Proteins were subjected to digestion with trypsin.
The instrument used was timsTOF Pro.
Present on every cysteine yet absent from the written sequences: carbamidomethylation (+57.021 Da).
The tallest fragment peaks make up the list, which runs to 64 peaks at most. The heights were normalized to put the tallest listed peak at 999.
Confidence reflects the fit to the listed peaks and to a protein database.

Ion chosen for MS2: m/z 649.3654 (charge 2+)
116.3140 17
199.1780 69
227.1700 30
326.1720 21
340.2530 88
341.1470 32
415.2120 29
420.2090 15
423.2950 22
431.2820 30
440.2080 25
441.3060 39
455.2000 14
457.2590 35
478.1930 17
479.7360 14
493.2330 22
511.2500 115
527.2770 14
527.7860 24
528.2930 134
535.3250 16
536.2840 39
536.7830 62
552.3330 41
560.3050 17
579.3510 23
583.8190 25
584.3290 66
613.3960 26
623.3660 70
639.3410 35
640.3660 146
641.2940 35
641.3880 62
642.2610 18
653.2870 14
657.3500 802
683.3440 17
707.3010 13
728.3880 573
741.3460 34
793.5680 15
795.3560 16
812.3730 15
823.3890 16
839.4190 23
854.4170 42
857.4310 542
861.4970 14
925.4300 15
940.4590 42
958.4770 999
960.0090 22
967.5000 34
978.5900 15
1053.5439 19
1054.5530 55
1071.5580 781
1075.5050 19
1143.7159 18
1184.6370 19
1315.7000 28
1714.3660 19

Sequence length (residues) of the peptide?
The peptide has 12 residues.

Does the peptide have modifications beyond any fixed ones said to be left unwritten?
No.

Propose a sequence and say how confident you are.
LILTEAPENVAK (99%)

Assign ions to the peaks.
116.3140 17 n/a
199.1780 69 a2
227.1700 30 b2
326.1720 21 n/a
340.2530 88 b3
341.1470 32 n/a
415.2120 29 n/a
420.2090 15 y8-H2O++
423.2950 22 b4-H2O
431.2820 30 n/a
440.2080 25 internal PENV
441.3060 39 b4
455.2000 14 n/a
457.2590 35 internal ILTE
478.1930 17 n/a
479.7360 14 y9++
493.2330 22 n/a
511.2500 115 internal PENVA
527.2770 14 y10-H2O++
527.7860 24 n/a
528.2930 134 n/a
535.3250 16 n/a
536.2840 39 y10++
536.7830 62 n/a
552.3330 41 b5-H2O
560.3050 17 y5
579.3510 23 n/a
583.8190 25 y11-H2O++
584.3290 66 n/a
613.3960 26 n/a
623.3660 70 b6-H2O
639.3410 35 y6-H2O
640.3660 146 p-H2O++
641.2940 35 n/a
641.3880 62 b6
642.2610 18 n/a
653.2870 14 n/a
657.3500 802 y6
683.3440 17 n/a
707.3010 13 n/a
728.3880 573 y7
741.3460 34 n/a
793.5680 15 n/a
795.3560 16 n/a
812.3730 15 n/a
823.3890 16 n/a
839.4190 23 y8-H2O
854.4170 42 n/a
857.4310 542 y8
861.4970 14 n/a
925.4300 15 n/a
940.4590 42 y9-H2O
958.4770 999 y9
960.0090 22 n/a
967.5000 34 n/a
978.5900 15 n/a
1053.5439 19 y10-H2O
1054.5530 55 n/a
1071.5580 781 y10
1075.5050 19 n/a
1143.7159 18 n/a
1184.6370 19 y11
1315.7000 28 n/a
1714.3660 19 n/a

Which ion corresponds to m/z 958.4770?
The identity of the m/z 958.4770 peak is y9: the last 9 residues (TEAPENVAK), charge 1+.